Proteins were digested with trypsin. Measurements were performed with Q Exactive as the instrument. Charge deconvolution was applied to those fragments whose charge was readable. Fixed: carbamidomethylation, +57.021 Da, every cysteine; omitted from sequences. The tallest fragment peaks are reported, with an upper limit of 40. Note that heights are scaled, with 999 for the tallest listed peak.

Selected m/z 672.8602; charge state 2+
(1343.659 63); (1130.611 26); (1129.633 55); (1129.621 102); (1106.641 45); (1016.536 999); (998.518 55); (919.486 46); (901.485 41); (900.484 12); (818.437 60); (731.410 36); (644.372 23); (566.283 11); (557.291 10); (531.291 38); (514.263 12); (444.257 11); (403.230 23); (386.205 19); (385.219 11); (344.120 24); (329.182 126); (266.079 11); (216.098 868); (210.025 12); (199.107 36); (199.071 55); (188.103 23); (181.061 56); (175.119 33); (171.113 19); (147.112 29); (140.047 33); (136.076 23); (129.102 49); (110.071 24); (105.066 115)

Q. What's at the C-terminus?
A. Lysine, written K.

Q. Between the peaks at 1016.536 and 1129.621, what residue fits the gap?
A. The observed gap, 113.085, agrees with the residue mass of leucine or isoleucine (L/I), 113.084.

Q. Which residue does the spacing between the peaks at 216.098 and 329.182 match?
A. They sit 113.084 apart, and that matches leucine or isoleucine (L/I) (residue mass 113.084).

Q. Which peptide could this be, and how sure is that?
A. SQLPTSSIQQQK
Confidence: very strong, 99%

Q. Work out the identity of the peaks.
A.
ion	m/z
y9	1016.536
b2	216.098
b3	329.182
y10	1129.621
y7	818.437
y9-H2O	998.518
b2-NH3	199.071
y1-H2O	129.102
y8	919.486
y4	531.291
internal-PT	199.107
y6	731.410
y1	147.112
y5	644.372
a2	188.103
y3	403.230
internal-PT-CO	171.113
y3-NH3	386.205
y4-NH3	514.263
y3-H2O	385.219

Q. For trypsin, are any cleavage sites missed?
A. No, none.

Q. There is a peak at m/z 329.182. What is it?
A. Assignment for m/z 329.182: b3, i.e. the first 3 residues (SQL), charge 1+.

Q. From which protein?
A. Uncharacterized protein (NEMVEDRAFT_v1g238833, A7RJX6), residues 20 to 31.

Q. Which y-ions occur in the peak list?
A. y1, y3, y4, y5, y6, y7, y8, y9 and y10.